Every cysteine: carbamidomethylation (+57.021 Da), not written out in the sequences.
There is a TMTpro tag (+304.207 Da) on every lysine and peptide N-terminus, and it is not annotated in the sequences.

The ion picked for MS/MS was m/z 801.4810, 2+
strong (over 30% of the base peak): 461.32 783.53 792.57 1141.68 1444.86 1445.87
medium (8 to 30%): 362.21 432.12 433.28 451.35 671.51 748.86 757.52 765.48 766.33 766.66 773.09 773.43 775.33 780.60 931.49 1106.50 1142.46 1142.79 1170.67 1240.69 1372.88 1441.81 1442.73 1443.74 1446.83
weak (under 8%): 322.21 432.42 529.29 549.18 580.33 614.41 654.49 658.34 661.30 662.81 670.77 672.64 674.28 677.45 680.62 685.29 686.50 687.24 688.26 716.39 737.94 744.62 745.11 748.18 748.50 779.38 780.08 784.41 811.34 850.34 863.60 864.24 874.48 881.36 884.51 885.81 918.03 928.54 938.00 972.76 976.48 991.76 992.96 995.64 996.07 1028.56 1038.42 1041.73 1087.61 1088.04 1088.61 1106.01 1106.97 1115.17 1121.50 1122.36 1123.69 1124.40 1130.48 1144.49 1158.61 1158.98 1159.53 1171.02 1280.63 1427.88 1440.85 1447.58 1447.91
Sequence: GVPIGTVIEGLSR
Probability: 99%
Alternatives: none
Modified residues: only the fixed ones
Chemical formula: C65[13C]7H125N17[15N]2O21
Matched intensity: 34%
Backbone bonds with an ion: 9 of 12
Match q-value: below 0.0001
Protein: Adenine deaminase (KY5_2662c, A0A291Q7C1)
Location: 101-113
Neutral mass: 1600.947 Da
Residues the ladder does not order: P3-I4, G10-S12
Peak annotations:
m/z 362.21: b1
m/z 432.12: y4
m/z 433.28: a2
m/z 461.32: b2
m/z 671.51: b4
m/z 672.64: b4+i
m/z 674.28: y6
m/z 773.43: y7
m/z 792.57: p-H2O^2
m/z 874.48: y8
m/z 928.54: b7
m/z 931.49: y9
m/z 1041.73: b8
m/z 1123.69: y11-H2O
m/z 1141.68: y11
m/z 1170.67: b9
m/z 1240.69: y12
m/z 1427.88: b12

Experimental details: Sample from Streptomyces formicae. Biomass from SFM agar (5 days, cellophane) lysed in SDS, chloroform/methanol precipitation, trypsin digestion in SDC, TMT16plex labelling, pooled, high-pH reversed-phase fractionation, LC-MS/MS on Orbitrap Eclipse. The sample: material: whole-cell biomass; medium: SFM agar; time: 5 days growth. The peptides come from proteins digested with trypsin. Spectra were acquired by CID fragmentation; the instrument was Orbitrap Eclipse. Fragments were measured at unit resolution, so match them within 0.5 m/z.